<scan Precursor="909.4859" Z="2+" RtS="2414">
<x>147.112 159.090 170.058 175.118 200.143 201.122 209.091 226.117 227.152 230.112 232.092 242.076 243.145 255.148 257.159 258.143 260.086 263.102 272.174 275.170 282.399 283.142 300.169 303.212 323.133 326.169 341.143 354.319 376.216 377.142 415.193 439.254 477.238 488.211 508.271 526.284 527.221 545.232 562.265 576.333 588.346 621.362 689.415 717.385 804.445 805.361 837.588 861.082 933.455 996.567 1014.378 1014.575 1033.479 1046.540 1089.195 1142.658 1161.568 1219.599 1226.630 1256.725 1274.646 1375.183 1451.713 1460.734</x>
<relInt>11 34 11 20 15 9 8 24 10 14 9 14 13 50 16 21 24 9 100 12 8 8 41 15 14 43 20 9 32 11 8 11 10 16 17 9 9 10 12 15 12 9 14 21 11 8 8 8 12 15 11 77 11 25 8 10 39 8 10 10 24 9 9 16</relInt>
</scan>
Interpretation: WLFDNKPLDISLTQK [secure, 99%]
Modified residues: none
Explained intensity: 45%
Backbone bonds with an ion: 10 of 14
Protein: cytochrome-c oxidase (Fjoh_2537, A5FGW0)
Protein positions: 626-640
Taxon: Flavobacterium johnsoniae
What each peak is: 147.112 y1, 159.090 immonium W, 257.159 y2-H2O, 258.143 y2-NH3, 272.174 a2, 275.170 y2, 300.169 b2, 326.169 internal-PLD, 376.216 y3, 377.142 internal-FDN, 439.254 internal-PLDI, 526.284 internal-PLDIS, 562.265 b4, 576.333 y5, 689.415 y6, 804.445 y7, 996.567 y9-H2O, 1014.575 y9, 1142.658 y10, 1256.725 y11

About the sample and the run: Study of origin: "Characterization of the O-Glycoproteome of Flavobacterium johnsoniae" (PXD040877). Derived from Flavobacterium johnsoniae UW101. Sample conditions: strain: UW101; material: soluble fraction; extract: SDS-PAGE gel bands, trypsin digest. Digest: trypsin. What were the spectra measured on? Orbitrap Fusion Lumos.